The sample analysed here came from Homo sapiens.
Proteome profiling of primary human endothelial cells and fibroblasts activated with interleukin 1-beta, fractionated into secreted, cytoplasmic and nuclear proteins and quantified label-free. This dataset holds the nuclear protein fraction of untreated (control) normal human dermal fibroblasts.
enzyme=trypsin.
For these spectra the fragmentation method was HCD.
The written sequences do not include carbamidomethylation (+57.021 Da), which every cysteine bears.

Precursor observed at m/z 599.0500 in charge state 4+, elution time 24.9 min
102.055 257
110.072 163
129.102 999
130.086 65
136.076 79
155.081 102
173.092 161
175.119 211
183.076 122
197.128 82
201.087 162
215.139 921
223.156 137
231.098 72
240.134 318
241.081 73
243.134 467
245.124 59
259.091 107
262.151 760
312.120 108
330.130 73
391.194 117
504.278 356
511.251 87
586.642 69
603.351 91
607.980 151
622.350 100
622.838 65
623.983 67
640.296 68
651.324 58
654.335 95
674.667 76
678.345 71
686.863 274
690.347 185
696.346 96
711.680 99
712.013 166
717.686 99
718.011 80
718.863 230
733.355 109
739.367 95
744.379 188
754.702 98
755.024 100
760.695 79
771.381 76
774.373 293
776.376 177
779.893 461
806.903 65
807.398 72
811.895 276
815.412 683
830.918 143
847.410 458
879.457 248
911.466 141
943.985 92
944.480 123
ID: LEEAEKAADESERGM(+15.99)KVIESR
Match confidence: very likely
Modifications: oxidation on M15 | Calculated mass: 2392.1540 Da | Mass error: +7.0 ppm | Protein: Tropomyosin alpha-1 chain (TPM1, P09493)
Identified fragments: imm E 102.06, y1 175.12, a2 215.14, b2 243.13, y2-NH3 245.12, y2 262.15, internal-EEA-H2O 312.12, internal-EEA 330.13, y3 391.19, y4 504.28, y5 603.35, y16³⁺ 607.98, y11²⁺ 654.34, y18³⁺ 674.67, y12-CH4SO²⁺ 686.86, y19³⁺ 717.69, y12²⁺ 718.86, y13-CH4SO²⁺ 744.38, y20³⁺ 760.70, b7 771.38, y13²⁺ 776.38, y14-CH4SO²⁺ 779.89, y14²⁺ 811.90, y15-CH4SO²⁺ 815.41, y15²⁺ 847.41, y16-CH4SO²⁺ 879.46, y16²⁺ 911.47